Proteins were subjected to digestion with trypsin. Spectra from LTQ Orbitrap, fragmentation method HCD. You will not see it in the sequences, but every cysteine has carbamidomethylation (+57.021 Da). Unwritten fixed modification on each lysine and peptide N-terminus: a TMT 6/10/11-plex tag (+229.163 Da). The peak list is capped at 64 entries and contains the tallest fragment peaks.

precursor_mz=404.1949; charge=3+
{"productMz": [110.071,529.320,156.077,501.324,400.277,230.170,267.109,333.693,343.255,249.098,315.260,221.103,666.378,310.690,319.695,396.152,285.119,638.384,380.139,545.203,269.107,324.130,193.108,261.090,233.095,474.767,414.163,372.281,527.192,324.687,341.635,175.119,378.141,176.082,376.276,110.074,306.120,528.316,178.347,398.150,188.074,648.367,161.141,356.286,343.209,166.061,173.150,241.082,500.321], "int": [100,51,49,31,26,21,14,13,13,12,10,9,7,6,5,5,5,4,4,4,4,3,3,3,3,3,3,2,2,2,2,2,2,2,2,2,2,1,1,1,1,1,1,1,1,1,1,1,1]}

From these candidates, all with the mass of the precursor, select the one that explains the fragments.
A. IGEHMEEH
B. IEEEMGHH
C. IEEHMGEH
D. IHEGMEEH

Best fit: A
b and y ion matches: 10 for A, 2 for B, 3 for C and 7 for D.

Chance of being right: 0.99
What each peak is:
  156.08 y1 +H
  285.12 y2 +E
  414.16 y3 +E
  545.20 y4 +M
  341.64 y5^2+ +H
  343.26 b1 +I
  400.28 b2 +G
  529.32 b3 +E
  666.38 b4 +H
  333.69 b4^2+
  267.11 y2-18
  396.15 y3-18
  527.19 y4-18
  648.37 b4-18
  324.69 b4-18^2+
  315.26 a1
  372.28 a2
  501.32 a3
  638.38 a4
  233.10 ME-28 internal
  261.09 ME internal
  269.11 HM internal
  306.12 GEH-18 internal
  324.13 GEH internal
  380.14 EHM-18 internal
  398.15 EHM internal
  110.07 imm. H
  230.17 tag ion